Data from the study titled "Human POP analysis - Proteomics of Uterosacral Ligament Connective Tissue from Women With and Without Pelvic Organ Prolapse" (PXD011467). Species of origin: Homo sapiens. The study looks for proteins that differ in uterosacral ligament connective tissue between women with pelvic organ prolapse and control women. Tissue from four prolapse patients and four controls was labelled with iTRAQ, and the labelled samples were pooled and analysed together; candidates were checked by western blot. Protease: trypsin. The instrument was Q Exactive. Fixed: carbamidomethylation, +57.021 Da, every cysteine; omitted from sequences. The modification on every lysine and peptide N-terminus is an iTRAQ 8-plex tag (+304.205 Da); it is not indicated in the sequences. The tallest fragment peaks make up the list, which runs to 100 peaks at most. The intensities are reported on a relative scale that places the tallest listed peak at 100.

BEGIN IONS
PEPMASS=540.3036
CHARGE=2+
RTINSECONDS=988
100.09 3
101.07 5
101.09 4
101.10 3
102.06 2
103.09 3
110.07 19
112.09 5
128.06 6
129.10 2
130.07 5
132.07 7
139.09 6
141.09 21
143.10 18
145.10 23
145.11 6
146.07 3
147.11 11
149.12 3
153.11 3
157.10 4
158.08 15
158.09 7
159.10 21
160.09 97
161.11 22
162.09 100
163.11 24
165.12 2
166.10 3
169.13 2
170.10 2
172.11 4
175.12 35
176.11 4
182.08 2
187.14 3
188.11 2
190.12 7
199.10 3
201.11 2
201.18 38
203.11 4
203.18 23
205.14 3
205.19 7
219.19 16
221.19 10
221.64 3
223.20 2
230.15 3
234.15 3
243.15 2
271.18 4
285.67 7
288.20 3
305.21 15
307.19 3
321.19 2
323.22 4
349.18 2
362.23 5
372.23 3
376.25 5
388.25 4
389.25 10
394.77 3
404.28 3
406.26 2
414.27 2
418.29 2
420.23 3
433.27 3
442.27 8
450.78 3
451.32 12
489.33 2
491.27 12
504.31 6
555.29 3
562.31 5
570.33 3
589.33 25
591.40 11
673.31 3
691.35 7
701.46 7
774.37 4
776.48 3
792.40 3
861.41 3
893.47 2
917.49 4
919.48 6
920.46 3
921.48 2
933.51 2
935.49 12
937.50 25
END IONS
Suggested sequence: ADAETLR, probability 90%
Formula: C38[13C]7H78N13[15N]O16 | Theoretical neutral mass: 1078.5925 Da | Share of listed intensity explained: 14% | Source protein: Annexin A5 (ANXA5, P08758) | Precursor neutral mass: 1078.593 Da
Matched peaks: y1 +R 175.12, y2 +L 288.20, y3 +T 389.25, y5 +AE 589.33, b1 +A 376.25, b2 +D 491.27, b3 +A 562.31, b4 +E 691.35, b5 +T 792.40, y1-NH3 158.09, y2-NH3 271.18, y3-NH3 372.23, imm E 102.06, imm R-NH3 112.09